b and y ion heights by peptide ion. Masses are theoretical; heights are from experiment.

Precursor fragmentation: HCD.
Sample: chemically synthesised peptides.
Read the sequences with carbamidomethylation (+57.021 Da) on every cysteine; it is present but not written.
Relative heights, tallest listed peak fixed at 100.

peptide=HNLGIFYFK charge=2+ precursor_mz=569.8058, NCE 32
pico 147.113 intens. 67 (y1)
pico 252.109 intens. 100 (b2)
pico 268.153 intens. 1 (b5++)
pico 294.181 intens. 96 (y2)
pico 341.687 intens. 5 (b6++)
pico 365.193 intens. 18 (b3)
pico 422.215 intens. 21 (b4)
pico 423.219 intens. 4 (b7++)
pico 457.245 intens. 50 (y3)
pico 535.299 intens. 53 (b5)
pico 604.313 intens. 35 (y4)
pico 682.367 intens. 89 (b6)
pico 717.397 intens. 7 (y5)
pico 774.419 intens. 36 (y6)
pico 845.430 intens. 48 (b7)
pico 887.503 intens. 45 (y7)
pico 992.499 intens. 9 (b8)
pico 1001.545 intens. 58 (y8)

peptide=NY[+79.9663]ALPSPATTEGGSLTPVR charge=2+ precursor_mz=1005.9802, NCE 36
pico 175.119 intens. 5 (y1)
pico 358.080 intens. 83 (b2)
pico 371.240 intens. 11 (y3)
pico 429.117 intens. 100 (b3)
pico 472.288 intens. 4 (y4)
pico 542.201 intens. 7 (b4)
pico 585.372 intens. 2 (y5)
pico 643.341 intens. 7 (y13++)
pico 672.404 intens. 2 (y6)
pico 729.425 intens. 2 (y7)
pico 735.383 intens. 1 (y15++)
pico 786.447 intens. 18 (y8)
pico 915.489 intens. 8 (y9)
pico 1016.537 intens. 10 (y10)
pico 1117.585 intens. 10 (y11)
pico 1188.622 intens. 5 (y12)
pico 1285.675 intens. 29 (y13)
pico 1372.707 intens. 8 (y14)
pico 1469.759 intens. 80 (y15)
pico 1582.844 intens. 4 (y16)
pico 1653.881 intens. 2 (y17)

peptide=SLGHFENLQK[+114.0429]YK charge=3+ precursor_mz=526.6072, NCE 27
pico 147.113 intens. 15 (y1)
pico 201.123 intens. 24 (b2)
pico 310.176 intens. 37 (y2)
pico 336.161 intens. 5 (b6++)
pico 340.690 intens. 5 (y4++)
pico 393.182 intens. 13 (b7++)
pico 395.204 intens. 9 (b4)
pico 397.232 intens. 11 (y5++)
pico 449.725 intens. 19 (b8++)
pico 542.272 intens. 8 (b5)
pico 552.314 intens. 100 (y3)
pico 634.823 intens. 11 (b10++)
pico 660.838 intens. 19 (y9++)
pico 671.315 intens. 16 (b6)
pico 680.373 intens. 75 (y4)
pico 689.349 intens. 59 (y10++)
pico 745.891 intens. 6 (y11++)
pico 785.358 intens. 100 (b7)
pico 793.457 intens. 16 (y5)
pico 898.442 intens. 29 (b8)
pico 907.500 intens. 5 (y6)
pico 1026.500 intens. 9 (b9)
pico 1183.611 intens. 9 (y8)

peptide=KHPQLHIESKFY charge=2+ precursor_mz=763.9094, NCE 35
pico 182.081 intens. 20 (y1)
pico 266.161 intens. 100 (b2)
pico 329.150 intens. 32 (y2)
pico 363.214 intens. 9 (b3)
pico 371.211 intens. 7 (b6++)
pico 457.245 intens. 12 (y3)
pico 491.272 intens. 5 (b4)
pico 535.791 intens. 20 (b9++)
pico 544.277 intens. 11 (y4)
pico 582.806 intens. 2 (y9++)
pico 599.838 intens. 14 (b10++)
pico 604.357 intens. 7 (b5)
pico 631.332 intens. 14 (y10++)
pico 673.372 intens. 14 (b11++)
pico 699.862 intens. 7 (y11++)
pico 741.415 intens. 12 (b6)
pico 786.403 intens. 5 (y6)
pico 854.500 intens. 11 (b7)
pico 923.462 intens. 14 (y7)
pico 983.542 intens. 11 (b8)
pico 1036.546 intens. 7 (y8)
pico 1070.574 intens. 5 (b9)
pico 1164.605 intens. 2 (y9)
pico 1198.669 intens. 4 (b10)
pico 1261.658 intens. 45 (y10)

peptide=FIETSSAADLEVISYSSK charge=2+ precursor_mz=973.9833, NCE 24
pico 147.113 intens. 5 (y1)
pico 234.145 intens. 10 (y2)
pico 261.160 intens. 70 (b2)
pico 321.177 intens. 35 (y3)
pico 390.202 intens. 44 (b3)
pico 484.240 intens. 23 (y4)
pico 491.250 intens. 28 (b4)
pico 571.272 intens. 94 (y5)
pico 578.282 intens. 12 (b5)
pico 665.314 intens. 6 (b6)
pico 684.356 intens. 47 (y6)
pico 685.346 intens. 12 (y13++)
pico 728.862 intens. 3 (y14++)
pico 736.351 intens. 13 (b7)
pico 779.386 intens. 7 (y15++)
pico 783.425 intens. 34 (y7)
pico 807.388 intens. 11 (b8)
pico 843.907 intens. 17 (y16++)
pico 900.449 intens. 2 (y17++)
pico 912.467 intens. 39 (y8)
pico 922.415 intens. 12 (b9)
pico 1025.551 intens. 30 (y9)
pico 1035.499 intens. 8 (b10)
pico 1140.578 intens. 68 (y10)
pico 1164.542 intens. 9 (b11)
pico 1211.615 intens. 100 (y11)
pico 1263.610 intens. 10 (b12)
pico 1282.652 intens. 55 (y12)
pico 1369.685 intens. 68 (y13)
pico 1376.694 intens. 6 (b13)
pico 1456.717 intens. 49 (y14)
pico 1463.726 intens. 2 (b14)
pico 1557.764 intens. 44 (y15)
pico 1626.790 intens. 1 (b15)
pico 1686.807 intens. 31 (y16)

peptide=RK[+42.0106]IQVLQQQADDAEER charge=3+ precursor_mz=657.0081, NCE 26
pico 175.119 intens. 5 (y1)
pico 284.682 intens. 12 (b4++)
pico 304.162 intens. 6 (y2)
pico 334.216 intens. 35 (b5++)
pico 390.758 intens. 21 (b6++)
pico 433.204 intens. 10 (y3)
pico 440.298 intens. 13 (b3)
pico 454.787 intens. 12 (b7++)
pico 467.199 intens. 4 (y8++)
pico 504.241 intens. 16 (y4)
pico 518.817 intens. 22 (b8++)
pico 531.228 intens. 5 (y9++)
pico 568.357 intens. 32 (b4)
pico 582.846 intens. 18 (b9++)
pico 618.365 intens. 15 (b10++)
pico 619.268 intens. 19 (y5)
pico 651.800 intens. 5 (y11++)
pico 667.425 intens. 100 (b5)
pico 734.295 intens. 45 (y6)
pico 780.509 intens. 70 (b6)
pico 805.332 intens. 82 (y7)
pico 908.568 intens. 46 (b7)
pico 933.391 intens. 43 (y8)
pico 1036.626 intens. 11 (b8)
pico 1061.449 intens. 43 (y9)
pico 1189.508 intens. 15 (y10)
pico 1302.592 intens. 3 (y11)

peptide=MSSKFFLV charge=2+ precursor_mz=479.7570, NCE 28
pico 118.086 intens. 65 (y1)
pico 219.080 intens. 27 (b2)
pico 231.170 intens. 35 (y2)
pico 291.141 intens. 2 (b5++)
pico 306.112 intens. 5 (b3)
pico 364.675 intens. 14 (b6++)
pico 421.217 intens. 4 (b7++)
pico 434.207 intens. 7 (b4)
pico 525.307 intens. 2 (y4)
pico 581.275 intens. 18 (b5)
pico 653.402 intens. 6 (y5)
pico 728.344 intens. 100 (b6)
pico 740.434 intens. 48 (y6)
pico 841.428 intens. 46 (b7)

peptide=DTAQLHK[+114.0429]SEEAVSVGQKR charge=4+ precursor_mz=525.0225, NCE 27
pico 175.119 intens. 2 (y1)
pico 217.082 intens. 16 (b2)
pico 244.651 intens. 1 (y4++)
pico 294.185 intens. 2 (y5++)
pico 337.701 intens. 6 (y6++)
pico 387.235 intens. 3 (y7++)
pico 416.178 intens. 2 (b4)
pico 422.754 intens. 3 (y8++)
pico 431.272 intens. 1 (y3)
pico 454.733 intens. 1 (b7++)
pico 477.923 intens. 2 (y12+++)
pico 487.275 intens. 5 (y9++)
pico 488.294 intens. 13 (y4)
pico 498.249 intens. 1 (b8++)
pico 523.609 intens. 9 (y13+++)
pico 529.262 intens. 1 (b5)
pico 551.796 intens. 3 (y10++)
pico 561.304 intens. 20 (y14+++)
pico 587.362 intens. 6 (y5)
pico 595.312 intens. 6 (y11++)
pico 603.990 intens. 16 (y15+++)
pico 627.669 intens. 100 (y16+++)
pico 661.352 intens. 3 (y17+++)
pico 662.810 intens. 2 (b11++)
pico 666.321 intens. 1 (b6)
pico 674.394 intens. 18 (y6)
pico 716.381 intens. 5 (y12++)
pico 773.463 intens. 4 (y7)
pico 784.911 intens. 3 (y13++)
pico 841.453 intens. 2 (y14++)
pico 844.500 intens. 1 (y8)

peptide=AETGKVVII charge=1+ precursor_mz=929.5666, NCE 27
pico 201.087 intens. 3 (b2)
pico 302.135 intens. 3 (b3)
pico 359.156 intens. 6 (b4)
pico 487.251 intens. 28 (b5)
pico 571.418 intens. 4 (y5)
pico 586.320 intens. 84 (b6)
pico 628.439 intens. 4 (y6)
pico 685.388 intens. 100 (b7)
pico 729.487 intens. 7 (y7)
pico 798.472 intens. 77 (b8)

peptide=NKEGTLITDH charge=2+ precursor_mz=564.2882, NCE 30
pico 156.077 intens. 67 (y1)
pico 243.145 intens. 48 (b2)
pico 271.104 intens. 30 (y2)
pico 372.151 intens. 45 (y3)
pico 372.188 intens. 34 (b3)
pico 429.209 intens. 4 (b4)
pico 485.235 intens. 26 (y4)
pico 507.267 intens. 49 (y9++)
pico 530.257 intens. 5 (b5)
pico 598.320 intens. 16 (y5)
pico 643.341 intens. 11 (b6)
pico 699.367 intens. 11 (y6)
pico 756.389 intens. 87 (y7)
pico 857.473 intens. 3 (b8)
pico 885.431 intens. 100 (y8)
pico 972.500 intens. 15 (b9)

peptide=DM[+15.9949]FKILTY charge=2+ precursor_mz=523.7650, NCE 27
pico 182.081 intens. 100 (y1)
pico 263.070 intens. 32 (b2)
pico 283.129 intens. 71 (y2)
pico 382.704 intens. 3 (b6++)
pico 396.213 intens. 3 (y3)
pico 410.138 intens. 10 (b3)
pico 433.228 intens. 6 (b7++)
pico 466.252 intens. 2 (y7++)
pico 509.297 intens. 2 (y4)
pico 538.233 intens. 7 (b4)
pico 637.392 intens. 9 (y5)
pico 651.317 intens. 26 (b5)
pico 764.401 intens. 39 (b6)
pico 784.460 intens. 32 (y6)
pico 865.449 intens. 26 (b7)

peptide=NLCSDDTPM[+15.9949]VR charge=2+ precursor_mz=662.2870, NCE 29
pico 175.119 intens. 15 (y1)
pico 228.134 intens. 46 (b2)
pico 274.187 intens. 6 (y2)
pico 388.165 intens. 38 (b3)
pico 421.223 intens. 1 (y3)
pico 518.276 intens. 61 (y4)
pico 548.724 intens. 28 (y9++)
pico 605.266 intens. 2 (y10++)
pico 619.323 intens. 44 (y5)
pico 734.350 intens. 28 (y6)
pico 849.377 intens. 39 (y7)
pico 936.409 intens. 94 (y8)
pico 1096.440 intens. 100 (y9)

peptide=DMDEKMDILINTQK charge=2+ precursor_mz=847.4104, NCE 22
pico 147.113 intens. 14 (y1)
pico 247.075 intens. 10 (b2)
pico 275.171 intens. 13 (y2)
pico 362.102 intens. 25 (b3)
pico 376.219 intens. 29 (y3)
pico 490.262 intens. 86 (y4)
pico 491.144 intens. 38 (b4)
pico 602.342 intens. 40 (y10++)
pico 603.346 intens. 45 (y5)
pico 619.239 intens. 19 (b5)
pico 666.863 intens. 98 (y11++)
pico 710.328 intens. 9 (b12++)
pico 716.430 intens. 64 (y6)
pico 724.377 intens. 62 (y12++)
pico 750.280 intens. 39 (b6)
pico 789.897 intens. 100 (y13++)
pico 829.514 intens. 37 (y7)
pico 865.307 intens. 39 (b7)
pico 944.541 intens. 54 (y8)
pico 978.391 intens. 54 (b8)
pico 1075.582 intens. 88 (y9)
pico 1091.475 intens. 37 (b9)
pico 1203.677 intens. 26 (y10)
pico 1204.559 intens. 48 (b10)
pico 1318.602 intens. 11 (b11)
pico 1332.719 intens. 5 (y11)
pico 1447.746 intens. 8 (y12)
pico 1547.708 intens. 6 (b13)

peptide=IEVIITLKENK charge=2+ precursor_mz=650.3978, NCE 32
pico 147.113 intens. 4 (y1)
pico 243.134 intens. 100 (b2)
pico 261.156 intens. 9 (y2)
pico 342.202 intens. 57 (b3)
pico 390.198 intens. 6 (y3)
pico 423.258 intens. 5 (y7++)
pico 455.286 intens. 15 (b4)
pico 479.800 intens. 6 (y8++)
pico 518.293 intens. 14 (y4)
pico 520.324 intens. 1 (b9++)
pico 529.334 intens. 17 (y9++)
pico 568.370 intens. 2 (b5)
pico 593.856 intens. 7 (y10++)
pico 631.377 intens. 11 (y5)
pico 732.425 intens. 39 (y6)
pico 845.509 intens. 51 (y7)
pico 958.593 intens. 34 (y8)
pico 1039.640 intens. 3 (b9)
pico 1057.662 intens. 25 (y9)
pico 1186.704 intens. 5 (y10)